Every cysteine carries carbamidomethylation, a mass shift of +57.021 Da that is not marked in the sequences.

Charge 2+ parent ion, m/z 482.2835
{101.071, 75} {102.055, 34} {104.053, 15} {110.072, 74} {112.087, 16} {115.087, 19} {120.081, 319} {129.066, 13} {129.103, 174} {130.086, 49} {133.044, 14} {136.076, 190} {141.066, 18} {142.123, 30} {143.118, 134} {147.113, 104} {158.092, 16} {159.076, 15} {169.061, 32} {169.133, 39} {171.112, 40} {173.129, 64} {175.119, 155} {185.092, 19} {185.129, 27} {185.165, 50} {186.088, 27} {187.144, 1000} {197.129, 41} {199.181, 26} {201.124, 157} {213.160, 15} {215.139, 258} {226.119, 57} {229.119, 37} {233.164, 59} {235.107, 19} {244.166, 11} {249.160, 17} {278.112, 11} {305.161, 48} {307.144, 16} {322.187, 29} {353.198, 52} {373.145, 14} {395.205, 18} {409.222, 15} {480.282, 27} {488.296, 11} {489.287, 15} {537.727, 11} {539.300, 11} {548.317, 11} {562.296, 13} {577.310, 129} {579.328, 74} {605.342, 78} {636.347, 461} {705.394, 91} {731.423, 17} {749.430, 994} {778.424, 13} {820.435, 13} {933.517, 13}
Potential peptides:
#1 TILGGTVFR (confidence 98%)
Modified residues: none | Formula: C44H74N12O12 | Calculated monoisotopic mass: 962.5549 Da | Error: -2.6 ppm | Share of listed intensity explained: 69% | Cleavages seen: 5 of 8 | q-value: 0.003 | Order not shown by the fragments: T1-I2, G5-V7
Ion assignments:
175.119 → y1
322.187 → y2
579.328 → y5
636.347 → y6
749.430 → y7
215.139 → b2
158.092 → y1-NH3
305.161 → y2-NH3
562.296 → y5-NH3
731.423 → y7-H2O
197.129 → b2-H2O
187.144 → a2
141.066 → GT-H2O internal
143.118 → LG-CO internal
159.076 → GT internal
171.112 → LG internal
173.129 → TV-CO internal
201.124 → TV internal
112.087 → Imm-R-NH3
120.081 → Imm-F

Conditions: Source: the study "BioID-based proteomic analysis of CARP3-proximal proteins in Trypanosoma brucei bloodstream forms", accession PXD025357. Sample source (organism): Trypanosoma brucei. Recorded for this sample: material: cells; time: bloodstream form. The proteins had been digested by trypsin. The spectra were recorded on Q Exactive. The software merged each recognised isotope cluster into one peak at charge 1.